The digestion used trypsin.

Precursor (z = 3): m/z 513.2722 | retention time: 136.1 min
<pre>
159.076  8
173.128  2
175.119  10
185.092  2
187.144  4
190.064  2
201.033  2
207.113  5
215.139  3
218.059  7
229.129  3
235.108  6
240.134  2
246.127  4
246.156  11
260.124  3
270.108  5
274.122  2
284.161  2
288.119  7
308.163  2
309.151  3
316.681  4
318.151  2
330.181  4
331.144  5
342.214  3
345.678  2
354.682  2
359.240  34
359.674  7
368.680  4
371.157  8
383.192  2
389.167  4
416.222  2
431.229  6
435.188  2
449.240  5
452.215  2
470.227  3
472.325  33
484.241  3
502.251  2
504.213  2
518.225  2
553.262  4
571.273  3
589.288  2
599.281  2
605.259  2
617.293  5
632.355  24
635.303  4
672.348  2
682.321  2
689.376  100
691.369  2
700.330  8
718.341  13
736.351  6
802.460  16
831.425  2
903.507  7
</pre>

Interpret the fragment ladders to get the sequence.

The neutral mass of the precursor (m/z 513.2722, 3+) is 1536.795 Da.

Here is the y series, read from the C-terminus and starting from water plus a proton (19.018):
y1 175.119: +156.101 = R
y2 246.156: +71.037 = A
y3 359.240: +113.084 = L/I
y4 472.325: +113.085 = L/I
y5 632.355: +160.030 = C(+57.02)
y6 689.376: +57.021 = G
y7 802.460: +113.084 = L/I
y8 903.507: +101.047 = T
From the last y ion to the whole peptide (MH+): 634.30 = unidentified residues

b-ion series, N-terminus onward, starting at 1.007 (a proton):
b2 235.108: +234.101 = perhaps A + Y, or F + S, or H + P (order unknown)
b4 449.240: +214.132 = perhaps L/I + T (order unknown)
b5 635.303: +186.063 = E(+57.02)
b6 736.351: +101.048 = T

Result: <gap 234.101><gap 214.132>E(cam)TLGC(cam)LLAR, incomplete where a mass is shown. L stands for leucine or isoleucine, which have the same mass.

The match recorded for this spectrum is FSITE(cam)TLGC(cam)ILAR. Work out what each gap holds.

FS accounts for the 234.101 gap (calc. 234.100).
IT accounts for the 214.132 gap (calc. 214.132).
Total: 1536.797 Da calculated, 1536.795 Da from the precursor.

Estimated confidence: good, 90%
Matched peaks:
* 175.119 = y1 +R
* 246.156 = y2 +A
* 359.240 = y3 +L
* 472.325 = y4 +I
* 632.355 = y5 +C(cam)
* 316.681 = y5^2
* 689.376 = y6 +G
* 802.460 = y7 +L
* 903.507 = y8 +T
* 235.108 = b2 +FS
* 449.240 = b4 +IT
* 635.303 = b5 +E(cam)
* 736.351 = b6 +T
* 229.129 = y2-NH3
* 342.214 = y3-NH3
* 672.348 = y6-NH3
* 330.181 = b3-H2O
* 431.229 = b4-H2O
* 617.293 = b5-H2O
* 718.341 = b6-H2O
* 831.425 = b7-H2O
* 207.113 = a2
* 187.144 = internal-IT-CO
* 190.064 = internal-GC(cam)-CO
* 215.139 = internal-IT
* 218.059 = internal-GC(cam)
* 246.127 = internal-C(cam)I-CO
* 260.124 = internal-TE(cam)-CO
* 270.108 = internal-TE(cam)-H2O
* 274.122 = internal-C(cam)I
* 288.119 = internal-TE(cam)
* 331.144 = internal-LGC(cam)
* 371.157 = internal-TE(cam)T-H2O
* 389.167 = internal-TE(cam)T
* 502.251 = internal-ITE(cam)T